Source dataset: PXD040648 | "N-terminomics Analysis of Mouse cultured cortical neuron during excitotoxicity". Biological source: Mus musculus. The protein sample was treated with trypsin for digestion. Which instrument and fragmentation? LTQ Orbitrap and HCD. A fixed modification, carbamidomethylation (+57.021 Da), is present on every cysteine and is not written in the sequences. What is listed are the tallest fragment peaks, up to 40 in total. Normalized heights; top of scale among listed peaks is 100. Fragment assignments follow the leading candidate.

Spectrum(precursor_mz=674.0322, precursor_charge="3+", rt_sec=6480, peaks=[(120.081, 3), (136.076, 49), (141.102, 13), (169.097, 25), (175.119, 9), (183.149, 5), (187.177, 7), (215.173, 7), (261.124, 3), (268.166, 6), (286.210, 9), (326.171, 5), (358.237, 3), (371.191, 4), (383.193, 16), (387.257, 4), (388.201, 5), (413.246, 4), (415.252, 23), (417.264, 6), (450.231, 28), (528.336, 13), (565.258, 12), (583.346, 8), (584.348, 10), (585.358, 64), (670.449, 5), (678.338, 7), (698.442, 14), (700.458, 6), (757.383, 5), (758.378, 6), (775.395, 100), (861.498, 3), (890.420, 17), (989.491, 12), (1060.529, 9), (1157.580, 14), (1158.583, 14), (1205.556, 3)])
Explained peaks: y1 (175.119), y4 (450.231), y5 (565.258), y6 (678.338), y7 (775.395), y7^2 (388.201), y8 (890.420), y9 (989.491), y10 (1060.529), y11 (1157.580), b4 (417.264), b7 (700.458), y7-H2O (757.383), int PA-CO (141.102), int PA (169.097), int YP (261.124), int PAV (268.166), int DPL (326.171), int AELG (371.191), int PAVD (383.193), Y immonium (136.076), y11 iso1 (1158.583)
Candidates:
- [Dimethyl:2H(4)]-AIAELGIYPAVDPLDSTSR | 90%
Elemental formula: C90H142[2H]4N22O30; Theoretical neutral mass: 2019.0826 Da; Mass error: -3.9 ppm; Explained intensity: 65%; Backbone bonds with an ion: 11 of 18; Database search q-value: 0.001; Protein match: ATP synthase F(1) complex catalytic subunit beta, mitochondrial (Atp5f1b, P56480); Precursor neutral mass: 2019.075 Da